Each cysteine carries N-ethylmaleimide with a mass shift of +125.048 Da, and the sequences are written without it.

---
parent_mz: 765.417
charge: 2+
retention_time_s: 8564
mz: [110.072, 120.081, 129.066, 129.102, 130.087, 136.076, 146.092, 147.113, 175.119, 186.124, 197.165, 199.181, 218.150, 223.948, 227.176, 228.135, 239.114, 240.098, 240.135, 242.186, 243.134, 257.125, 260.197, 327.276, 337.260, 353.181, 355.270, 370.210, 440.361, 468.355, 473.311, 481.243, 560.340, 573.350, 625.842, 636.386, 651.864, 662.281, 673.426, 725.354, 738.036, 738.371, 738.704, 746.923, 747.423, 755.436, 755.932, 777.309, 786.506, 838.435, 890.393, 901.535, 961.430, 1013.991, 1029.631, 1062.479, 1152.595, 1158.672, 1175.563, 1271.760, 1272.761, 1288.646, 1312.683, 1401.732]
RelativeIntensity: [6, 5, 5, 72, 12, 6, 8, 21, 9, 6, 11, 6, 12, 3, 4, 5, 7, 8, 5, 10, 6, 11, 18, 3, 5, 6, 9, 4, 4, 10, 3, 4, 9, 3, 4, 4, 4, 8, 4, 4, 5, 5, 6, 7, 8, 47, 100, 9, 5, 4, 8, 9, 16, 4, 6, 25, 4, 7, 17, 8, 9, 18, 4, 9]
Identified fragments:
129.102  y(1)-18
1062.479  y(9)
147.113  y(1)
1288.646  y(11)
1175.563  y(10)
961.430  y(8)
218.150  y(2)
130.087  y(1)-17
242.186  b(2)
468.355  b(4)
777.309  y(6)
1401.732  y(12)
355.270  b(3)
662.281  y(5)
890.393  y(7)
337.260  b(3)-18
1312.683  b(11)
440.361  a(4)
327.276  a(3)
Possible identities:
1. KLLLTAIDCTDAK (confidence 99%)
Formula: C67H116N16O22S
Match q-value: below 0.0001
From protein: LD11307p (Dmel\CG8545, A1Z909)
Protein positions: 544-556
Protein's organism: Drosophila melanogaster
Probable second peptide in the scan: QQLEKDLISNVLK, charge 2, m/z 764.44; its peaks: b(2) 257.125, y(2) 260.197, b(3) 370.210, y(4) 473.311, y(5) 560.340, y(6) 673.426, y(7) 786.506, y(8) 901.535, y(9) 1029.631, y(10) 1158.672, y(11) 1271.760

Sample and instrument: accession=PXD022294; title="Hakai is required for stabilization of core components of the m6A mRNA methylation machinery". The analysed material came from Drosophila melanogaster. S2R+ cells depleted by dsRNA over 6 days, MG132 for 6 h before RIPA lysis; SILAC heavy/light lysates mixed 1:1, in-gel trypsin digestion, C18 StageTips; LC-MS/MS on Q Exactive Plus, MaxQuant quantification. Conditions of this sample: strain: S2R+; material: cells; genotype: control knockdown (lacZ dsRNA). Proteolysis: trypsin. Instrument used: Q Exactive Plus. Fragmentation used: HCD.